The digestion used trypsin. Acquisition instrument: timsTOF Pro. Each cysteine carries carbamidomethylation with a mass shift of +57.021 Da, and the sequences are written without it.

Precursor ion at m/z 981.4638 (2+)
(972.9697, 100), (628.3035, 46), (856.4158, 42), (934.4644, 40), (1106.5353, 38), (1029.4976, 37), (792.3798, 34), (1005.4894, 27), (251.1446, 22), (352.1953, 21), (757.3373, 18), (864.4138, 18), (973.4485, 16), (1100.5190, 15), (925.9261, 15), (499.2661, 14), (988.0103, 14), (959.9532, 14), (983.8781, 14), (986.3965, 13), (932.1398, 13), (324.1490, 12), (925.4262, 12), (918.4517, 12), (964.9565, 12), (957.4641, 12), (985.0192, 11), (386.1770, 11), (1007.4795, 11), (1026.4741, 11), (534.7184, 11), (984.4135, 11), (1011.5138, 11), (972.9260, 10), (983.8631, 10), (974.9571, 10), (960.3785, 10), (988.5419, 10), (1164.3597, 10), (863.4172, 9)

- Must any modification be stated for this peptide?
  No.

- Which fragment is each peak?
  352.20 (b3); 386.18 (internal HTF); 499.27 (b4); 628.30 (b5); 792.38 (y7); 856.42 (b7); 863.42 (y8); 957.46 (b8); 972.97 (prec-17^2+); 1005.49 (y10); 1106.54 (y11)

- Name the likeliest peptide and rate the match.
  LHTFEEVTAAASNSETVR
Assignment confidence: 90%

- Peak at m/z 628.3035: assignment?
  The m/z 628.3035 peak is b5, meaning the first 5 residues (LHTFE), charge 1+.

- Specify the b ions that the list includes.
  b3, b4, b5, b7 and b8.

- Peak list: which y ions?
  y7, y8, y10 and y11.

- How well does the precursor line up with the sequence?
  By calculation the m/z is 981.4818, which means an error of -18.3 ppm.